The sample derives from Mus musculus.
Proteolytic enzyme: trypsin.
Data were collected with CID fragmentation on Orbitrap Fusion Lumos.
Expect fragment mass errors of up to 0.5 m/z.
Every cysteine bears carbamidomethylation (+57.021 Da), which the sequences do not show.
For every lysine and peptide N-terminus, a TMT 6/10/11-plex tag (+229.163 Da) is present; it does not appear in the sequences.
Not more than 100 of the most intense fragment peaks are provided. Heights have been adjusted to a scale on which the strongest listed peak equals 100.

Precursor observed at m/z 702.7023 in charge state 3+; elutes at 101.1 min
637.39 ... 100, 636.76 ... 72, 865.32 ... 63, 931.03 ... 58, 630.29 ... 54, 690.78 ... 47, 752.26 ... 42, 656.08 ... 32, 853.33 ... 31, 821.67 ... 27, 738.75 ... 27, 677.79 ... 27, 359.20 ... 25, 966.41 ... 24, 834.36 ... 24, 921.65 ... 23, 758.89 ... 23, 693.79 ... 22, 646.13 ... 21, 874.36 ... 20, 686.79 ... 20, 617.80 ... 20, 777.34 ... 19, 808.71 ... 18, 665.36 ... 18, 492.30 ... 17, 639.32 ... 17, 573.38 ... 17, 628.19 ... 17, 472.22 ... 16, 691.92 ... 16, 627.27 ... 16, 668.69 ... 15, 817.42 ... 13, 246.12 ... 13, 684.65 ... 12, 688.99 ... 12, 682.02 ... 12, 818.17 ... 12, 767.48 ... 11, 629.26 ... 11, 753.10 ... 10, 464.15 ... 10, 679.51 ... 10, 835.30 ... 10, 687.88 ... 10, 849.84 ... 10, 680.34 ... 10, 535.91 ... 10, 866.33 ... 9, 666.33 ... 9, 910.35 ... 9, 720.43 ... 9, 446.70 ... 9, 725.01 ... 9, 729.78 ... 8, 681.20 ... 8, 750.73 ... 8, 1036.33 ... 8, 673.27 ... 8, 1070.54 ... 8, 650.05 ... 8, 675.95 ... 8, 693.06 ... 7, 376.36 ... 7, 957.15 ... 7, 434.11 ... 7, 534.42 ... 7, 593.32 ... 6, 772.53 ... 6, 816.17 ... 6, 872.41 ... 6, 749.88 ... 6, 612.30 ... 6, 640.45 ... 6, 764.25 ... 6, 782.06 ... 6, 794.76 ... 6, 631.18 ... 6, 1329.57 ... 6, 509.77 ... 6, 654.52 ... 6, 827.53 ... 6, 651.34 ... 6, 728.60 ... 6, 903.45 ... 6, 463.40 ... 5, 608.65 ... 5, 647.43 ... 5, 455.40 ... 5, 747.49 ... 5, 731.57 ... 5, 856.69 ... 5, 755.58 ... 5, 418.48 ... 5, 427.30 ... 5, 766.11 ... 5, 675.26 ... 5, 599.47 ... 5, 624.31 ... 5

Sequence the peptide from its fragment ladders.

The precursor at m/z 702.7023, charge 3+, has a neutral mass of 2105.085 Da.

y series | from C-terminus | start H2O + H+ (19.018):
y2 246.12: +227.10 = perhaps A + R, or L/I + N, or Q + V (order unknown)
y3 359.20: +113.08 = L/I
y4 472.22: +113.02 = L/I
y5 573.38: +101.16 = T
y6 630.29: +56.91 = G
y7 777.34: +147.05 = F
y8 834.36: +57.02 = G
y10 1036.33: +201.97 = perhaps A + M, or D + S, or T + T (order unknown)
MH+ - last y ion: 1069.76 = a gap, not read here

b series, read from the N-terminus, starting from a proton (1.007):
b2 492.30: +491.29 = perhaps D + F, or D + M(+15.99), or M + M, or V + Y, after taking off the terminal +229.16 (order unknown)
b3 639.32: +147.02 = F
b4 752.26: +112.94 = L/I
b5 853.33: +101.07 = T
b6 910.35: +57.02 = G
b7 1070.54: +160.19 = C(+57.02)
b? 1329.57: +259.03 = perhaps C(+57.02) + V, or M + Q (order unknown)

The steps fix {491.29}FLTGC{201.97}GFGTLL{227.10}, where a mass stands for residues that they leave open. I and L are not distinguished.

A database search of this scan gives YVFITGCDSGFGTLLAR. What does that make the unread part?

Gap 491.29 -> (tmt)-YV (491.295)
Gap 201.97 -> DS (202.059)
Gap 227.10 -> AR (227.138)
Its calculated mass is 2105.082 Da, and the precursor gives 2105.085.

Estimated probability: 0.99
Peak identities: 246.12 is y2, 359.20 is y3, 464.15 is a2, 472.22 is y4, 492.30 is b2, 573.38 is y5, 593.32 is b8++, 612.30 is y6-H2O, 627.27 is y12++, 630.29 is y6, 631.18 is y6 iso1, 636.76 is b9++, 639.32 is b3, 640.45 is b3 iso1, 656.08 is b10-H2O++, 665.36 is b10++, 677.79 is y13++, 729.78 is b11-H2O++, 738.75 is b11++, 752.26 is b4, 753.10 is b4 iso1, 767.48 is b12++, 777.34 is y7, 834.36 is y8, 835.30 is y8 iso1, 853.33 is b5, 865.32 is b14-H2O++, 874.36 is b14++, 910.35 is b6, 931.03 is b15++, 966.41 is b16++, 1036.33 is y10, 1070.54 is b7, 1329.57 is b10